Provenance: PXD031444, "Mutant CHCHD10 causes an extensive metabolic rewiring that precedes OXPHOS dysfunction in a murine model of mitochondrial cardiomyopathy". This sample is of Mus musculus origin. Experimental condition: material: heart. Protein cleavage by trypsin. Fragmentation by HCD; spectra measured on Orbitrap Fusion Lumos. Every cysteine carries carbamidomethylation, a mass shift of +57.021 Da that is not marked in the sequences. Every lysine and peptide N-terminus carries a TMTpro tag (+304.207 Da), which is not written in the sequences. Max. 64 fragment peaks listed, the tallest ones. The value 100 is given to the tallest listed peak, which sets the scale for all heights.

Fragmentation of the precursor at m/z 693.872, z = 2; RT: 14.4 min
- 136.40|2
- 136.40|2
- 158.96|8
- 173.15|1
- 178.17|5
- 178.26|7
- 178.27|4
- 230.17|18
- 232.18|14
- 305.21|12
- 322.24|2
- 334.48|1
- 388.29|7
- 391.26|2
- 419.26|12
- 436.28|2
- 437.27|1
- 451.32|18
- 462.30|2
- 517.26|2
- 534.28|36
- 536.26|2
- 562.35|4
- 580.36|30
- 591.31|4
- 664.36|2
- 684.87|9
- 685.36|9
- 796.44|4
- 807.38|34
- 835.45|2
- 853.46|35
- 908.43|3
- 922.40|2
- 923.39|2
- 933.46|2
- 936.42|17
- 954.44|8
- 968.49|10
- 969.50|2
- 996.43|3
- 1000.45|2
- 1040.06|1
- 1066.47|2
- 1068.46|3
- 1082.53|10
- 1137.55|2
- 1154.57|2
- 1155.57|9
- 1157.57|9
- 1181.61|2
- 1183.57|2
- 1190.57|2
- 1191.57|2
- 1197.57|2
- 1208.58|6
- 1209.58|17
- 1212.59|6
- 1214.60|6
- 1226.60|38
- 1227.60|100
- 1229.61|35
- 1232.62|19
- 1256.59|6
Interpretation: NDGTDEK [95%]
PTMs: only the fixed ones
Elemental formula: C45[13C]14H97N11[15N]4O22
Explained intensity: 39%
Bonds covered: 5 of 6
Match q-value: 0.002
Species: Mus musculus
Order not shown by the fragments: T4-D5
Assigned peaks: b2 534.28, y5 853.46, b5 807.38, y2 580.36, y1 451.32, b6 936.42, cleaved tag 305.21, b1 419.26, y6 968.49, parent-H2O(2+) 684.87, parent-NH3(2+) 685.36, y2-H2O 562.35, b3 591.31, y4 796.44, a6 908.43, a1 391.26, y5-H2O 835.45, b2-NH3 517.26